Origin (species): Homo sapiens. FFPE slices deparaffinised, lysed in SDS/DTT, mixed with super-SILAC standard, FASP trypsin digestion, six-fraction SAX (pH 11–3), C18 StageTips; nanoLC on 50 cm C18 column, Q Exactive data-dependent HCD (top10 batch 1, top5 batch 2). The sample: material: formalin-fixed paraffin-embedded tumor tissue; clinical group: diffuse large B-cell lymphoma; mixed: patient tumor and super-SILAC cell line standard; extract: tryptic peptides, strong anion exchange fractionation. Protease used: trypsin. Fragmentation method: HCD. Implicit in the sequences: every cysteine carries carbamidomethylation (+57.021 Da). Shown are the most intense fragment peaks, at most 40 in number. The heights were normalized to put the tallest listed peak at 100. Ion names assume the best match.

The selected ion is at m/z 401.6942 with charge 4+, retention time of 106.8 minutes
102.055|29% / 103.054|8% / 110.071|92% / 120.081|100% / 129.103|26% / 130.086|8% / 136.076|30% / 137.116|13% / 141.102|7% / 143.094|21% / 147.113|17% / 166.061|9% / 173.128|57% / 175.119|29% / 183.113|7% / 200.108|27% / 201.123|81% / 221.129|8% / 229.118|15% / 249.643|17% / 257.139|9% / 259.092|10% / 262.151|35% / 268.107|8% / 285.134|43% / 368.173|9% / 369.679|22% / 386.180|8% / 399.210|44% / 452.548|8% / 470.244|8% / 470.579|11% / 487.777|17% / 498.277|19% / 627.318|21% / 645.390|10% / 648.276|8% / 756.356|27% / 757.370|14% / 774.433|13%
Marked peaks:
102.055: immonium E
110.071: immonium H
120.081: immonium F
173.128: TV-CO internal
175.119: y1
183.113: TV-H2O internal
200.108: y3++
201.123: TV internal
221.129: a2
229.118: VE internal
249.643: y4++
257.139: FH-CO internal
259.092: EE internal
262.151: y2
285.134: FH internal
368.173: b3-H2O
369.679: y6-H2O++
386.180: b3
399.210: y3
452.548: y11+++
498.277: y4
627.318: y5
648.276: b5
756.356: y6
Shortlist:
#1 TFHFN[+0.9840]TVEEVHSR (near certain)
Modifications: deamidation on N5
Formula: C71H102N20O23
Calculated monoisotopic mass: 1602.7427 Da
Matched intensity: 77%
Source protein: Leukocyte elastase inhibitor (SERPINB1, P30740)
Observed mass: 1602.748 Da
Order not fixed by the main ion series: T1-F2, F4-N5, T6-V7